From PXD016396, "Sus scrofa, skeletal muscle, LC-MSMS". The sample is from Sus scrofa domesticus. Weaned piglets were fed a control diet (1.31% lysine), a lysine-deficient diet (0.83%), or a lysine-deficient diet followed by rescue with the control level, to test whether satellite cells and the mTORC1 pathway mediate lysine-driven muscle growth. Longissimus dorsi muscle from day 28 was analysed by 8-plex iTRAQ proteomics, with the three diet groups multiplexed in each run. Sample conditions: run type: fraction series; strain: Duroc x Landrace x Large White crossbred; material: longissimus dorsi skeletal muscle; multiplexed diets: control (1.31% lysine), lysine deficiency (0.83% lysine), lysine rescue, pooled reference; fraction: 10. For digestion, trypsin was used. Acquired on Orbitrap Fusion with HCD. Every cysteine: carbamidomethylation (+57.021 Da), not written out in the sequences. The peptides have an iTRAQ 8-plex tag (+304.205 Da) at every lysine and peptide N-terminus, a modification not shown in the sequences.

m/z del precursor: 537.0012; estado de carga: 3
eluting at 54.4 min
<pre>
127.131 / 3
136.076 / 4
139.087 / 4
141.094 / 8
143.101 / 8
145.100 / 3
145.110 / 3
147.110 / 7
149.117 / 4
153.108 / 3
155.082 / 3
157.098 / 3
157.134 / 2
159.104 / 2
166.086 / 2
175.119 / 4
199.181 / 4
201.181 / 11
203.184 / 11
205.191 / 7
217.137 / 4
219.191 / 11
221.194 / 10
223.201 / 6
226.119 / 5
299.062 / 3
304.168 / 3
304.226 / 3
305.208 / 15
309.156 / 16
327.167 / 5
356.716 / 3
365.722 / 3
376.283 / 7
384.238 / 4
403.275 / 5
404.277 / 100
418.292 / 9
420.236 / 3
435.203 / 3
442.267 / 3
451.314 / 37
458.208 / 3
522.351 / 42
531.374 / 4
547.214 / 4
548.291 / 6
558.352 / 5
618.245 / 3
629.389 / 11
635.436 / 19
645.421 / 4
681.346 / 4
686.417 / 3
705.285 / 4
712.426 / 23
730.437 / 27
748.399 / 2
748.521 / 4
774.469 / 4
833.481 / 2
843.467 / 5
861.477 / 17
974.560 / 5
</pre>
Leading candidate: VPGATMLLAK, probability 0.99
Calculated monoisotopic mass: 1607.9894 Da; Mass error: -4.7 ppm; Precursor neutral mass: 1607.982 Da; Order not fixed by the main ion series: P2-G3
Fragment annotation: b1 (404.28), y2 (522.35), y1 (451.31), b5 (730.44), b5-H2O (712.43), y3 (635.44), b6 (861.48), b4 (629.39), a1 (376.28), b3 (558.35), internal-PGA (226.12), internal-PGAT (327.17), b6-H2O (843.47), b7 (974.56), y4 (748.52), internal-PG (155.08), internal-PGATM (458.21), a6 (833.48)